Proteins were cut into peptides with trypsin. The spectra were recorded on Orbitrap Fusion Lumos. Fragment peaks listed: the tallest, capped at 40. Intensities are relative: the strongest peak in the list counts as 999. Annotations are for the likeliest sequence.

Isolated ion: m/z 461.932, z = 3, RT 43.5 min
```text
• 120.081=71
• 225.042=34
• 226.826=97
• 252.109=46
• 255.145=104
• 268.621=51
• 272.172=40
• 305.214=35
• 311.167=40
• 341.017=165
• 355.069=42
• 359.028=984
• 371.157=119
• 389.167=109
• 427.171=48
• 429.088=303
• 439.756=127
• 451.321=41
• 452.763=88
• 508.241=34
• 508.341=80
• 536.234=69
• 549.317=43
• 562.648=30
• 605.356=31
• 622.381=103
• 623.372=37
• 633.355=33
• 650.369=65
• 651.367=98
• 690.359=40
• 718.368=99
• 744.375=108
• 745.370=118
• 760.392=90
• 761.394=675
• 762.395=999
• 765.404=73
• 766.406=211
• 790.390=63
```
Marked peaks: {"451.321": "y1 +K(tmtpro)", "508.341": "y2 +G", "622.381": "y3 +N", "252.109": "b2 +HN", "389.167": "b3 +H", "536.234": "b4 +F", "268.621": "b4++", "762.395": "b6 +LL", "605.356": "y3-NH3", "371.157": "b3-H2O", "745.370": "b6-NH3", "508.241": "a4", "120.081": "imm F", "305.214": "intact tag"}
First choice: HNHFLLNGK(tmtpro)
Certainty: 0.99
Modifications: a TMTpro tag on K9
Molecular formula: C57[13C]7H99N17[15N]2O15
Matched intensity: 34%
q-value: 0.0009
Protein match: Small ribosomal subunit protein uS4A (rpsD1, Q6MJ35)
Protein's organism: Bdellovibrio bacteriovorus
Neutral mass: 1382.774 Da
Stretches of unproven order: H1-N2